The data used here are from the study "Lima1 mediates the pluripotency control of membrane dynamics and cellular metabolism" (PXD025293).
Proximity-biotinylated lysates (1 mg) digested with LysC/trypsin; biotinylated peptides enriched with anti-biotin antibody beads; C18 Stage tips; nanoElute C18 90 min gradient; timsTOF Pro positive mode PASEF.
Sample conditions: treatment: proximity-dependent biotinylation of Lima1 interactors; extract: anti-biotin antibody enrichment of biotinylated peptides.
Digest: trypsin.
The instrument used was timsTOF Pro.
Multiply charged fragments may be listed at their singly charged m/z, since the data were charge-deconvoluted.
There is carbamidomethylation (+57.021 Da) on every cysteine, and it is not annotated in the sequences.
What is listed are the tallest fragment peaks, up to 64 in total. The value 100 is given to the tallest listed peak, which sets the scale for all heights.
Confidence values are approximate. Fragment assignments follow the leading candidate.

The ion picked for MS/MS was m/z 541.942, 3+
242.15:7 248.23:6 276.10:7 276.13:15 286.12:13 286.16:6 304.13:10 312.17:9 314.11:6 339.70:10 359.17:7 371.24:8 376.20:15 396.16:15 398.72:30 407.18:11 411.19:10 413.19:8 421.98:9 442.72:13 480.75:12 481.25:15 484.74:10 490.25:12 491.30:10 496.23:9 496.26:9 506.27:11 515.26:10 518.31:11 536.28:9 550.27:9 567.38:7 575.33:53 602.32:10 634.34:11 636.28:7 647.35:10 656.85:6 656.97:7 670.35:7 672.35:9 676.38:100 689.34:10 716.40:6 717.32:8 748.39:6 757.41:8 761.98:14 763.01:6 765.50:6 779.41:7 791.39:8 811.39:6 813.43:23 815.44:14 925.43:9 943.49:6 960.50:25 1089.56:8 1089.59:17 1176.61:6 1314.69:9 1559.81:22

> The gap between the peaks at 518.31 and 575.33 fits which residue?
The residue mass of glycine (G) is 57.02, which matches the gap of 57.02.

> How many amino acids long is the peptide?
It has 13 residues.

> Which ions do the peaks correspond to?
- b3-CH4SO, 359.17
- y3, 371.24
- int QFH, 413.19
- y8²⁺, 480.75
- y4, 518.31
- y9-NH3²⁺, 536.28
- y5, 575.33
- y11-NH3²⁺, 656.85
- y6, 676.38
- y7, 813.43
- y8, 960.50

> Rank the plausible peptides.
M[Oxidation]FQIQFHTGFVPR 99%